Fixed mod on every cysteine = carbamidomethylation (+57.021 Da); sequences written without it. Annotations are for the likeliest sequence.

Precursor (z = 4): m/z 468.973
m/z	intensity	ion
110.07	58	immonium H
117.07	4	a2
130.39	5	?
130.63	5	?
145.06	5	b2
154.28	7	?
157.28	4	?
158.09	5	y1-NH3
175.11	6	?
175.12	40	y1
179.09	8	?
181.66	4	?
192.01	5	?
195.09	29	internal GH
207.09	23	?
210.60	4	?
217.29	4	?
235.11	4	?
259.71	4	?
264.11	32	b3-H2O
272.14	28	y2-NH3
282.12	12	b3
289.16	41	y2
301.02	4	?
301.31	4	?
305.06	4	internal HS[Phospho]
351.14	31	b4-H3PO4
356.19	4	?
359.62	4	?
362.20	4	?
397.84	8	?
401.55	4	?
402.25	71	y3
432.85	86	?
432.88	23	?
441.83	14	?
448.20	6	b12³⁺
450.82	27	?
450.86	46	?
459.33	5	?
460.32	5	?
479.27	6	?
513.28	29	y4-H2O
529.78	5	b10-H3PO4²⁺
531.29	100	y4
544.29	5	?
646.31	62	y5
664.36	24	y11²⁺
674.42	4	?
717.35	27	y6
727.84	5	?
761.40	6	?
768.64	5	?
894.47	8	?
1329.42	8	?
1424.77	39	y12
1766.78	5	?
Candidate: SGHS[Phospho]PPRKTQADELNR (fairly high)
Chemical formula: C73H122N27O29P | Calculated mass: 1871.8639 Da | Cleavages seen: 10 of 15 | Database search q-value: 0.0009 | Observed mass: 1871.863 Da

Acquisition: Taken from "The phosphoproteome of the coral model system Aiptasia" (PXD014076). In terms of species, the sample is from Exaiptasia diaphana. Cleavage enzyme: trypsin. Charge deconvolution was applied to those fragments whose charge was readable.